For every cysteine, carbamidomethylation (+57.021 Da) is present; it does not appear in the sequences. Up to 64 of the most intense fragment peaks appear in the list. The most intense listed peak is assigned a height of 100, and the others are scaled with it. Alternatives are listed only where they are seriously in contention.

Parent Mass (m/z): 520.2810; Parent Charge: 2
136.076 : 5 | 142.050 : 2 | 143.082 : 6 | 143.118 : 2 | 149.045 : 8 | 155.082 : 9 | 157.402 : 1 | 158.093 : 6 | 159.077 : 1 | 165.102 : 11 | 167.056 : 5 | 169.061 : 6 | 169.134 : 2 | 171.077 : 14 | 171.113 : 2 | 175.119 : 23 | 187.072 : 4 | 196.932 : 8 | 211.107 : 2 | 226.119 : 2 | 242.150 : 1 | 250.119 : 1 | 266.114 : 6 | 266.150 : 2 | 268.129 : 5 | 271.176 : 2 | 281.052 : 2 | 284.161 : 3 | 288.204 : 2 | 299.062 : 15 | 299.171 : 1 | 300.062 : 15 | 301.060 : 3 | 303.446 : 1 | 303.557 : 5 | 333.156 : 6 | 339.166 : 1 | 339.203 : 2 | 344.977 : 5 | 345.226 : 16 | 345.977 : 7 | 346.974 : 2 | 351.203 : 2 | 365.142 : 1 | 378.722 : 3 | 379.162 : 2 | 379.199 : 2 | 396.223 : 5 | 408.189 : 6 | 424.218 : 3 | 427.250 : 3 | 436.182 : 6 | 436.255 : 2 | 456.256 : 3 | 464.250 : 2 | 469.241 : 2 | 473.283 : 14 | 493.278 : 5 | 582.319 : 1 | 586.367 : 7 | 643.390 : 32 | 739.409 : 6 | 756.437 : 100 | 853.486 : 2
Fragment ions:
mz,ion
143.082,P[Oxidation]G-CO internal
143.118,GL-CO internal
155.082,GP internal
158.093,y1-NH3
159.077,a2
169.061,b2-H2O
171.077,P[Oxidation]G internal
171.113,GL internal
175.119,y1
187.072,b2
211.107,PP[Oxidation] internal
242.150,LQ internal
266.114,b3-H2O
268.129,GPP[Oxidation] internal
271.176,y2-NH3
284.161,P[Oxidation]GL internal
288.204,y2
299.171,GLQ internal
345.226,y3
378.722,y7++
379.162,b4-H2O
427.250,y8++
436.182,b5-H2O
456.256,y4-NH3
469.241,P[Oxidation]GLQG internal
473.283,y4
586.367,y5
643.390,y6
739.409,y7-NH3
756.437,y7
853.486,y8
Match: EGPP[Oxidation]GLQGLR
Estimated confidence: 0.90
Modifications: oxidation on P4 | Formula: C44H74N14O15 | Calculated monoisotopic mass: 1038.5458 Da | Precursor mass error: +1.6 ppm | Explained intensity: 67% | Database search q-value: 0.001 | Source protein: Collagen type XXII alpha 1 chain (COL22A1, A0A9L0TPS7) | Organism: Equus caballus | Order taken from the database: E1-G2

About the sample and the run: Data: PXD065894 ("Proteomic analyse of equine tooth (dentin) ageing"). Sample: Equus caballus. Conditions of this sample: material: dentin. Peptides were generated by digestion with trypsin. The spectra were recorded on Q Exactive HF.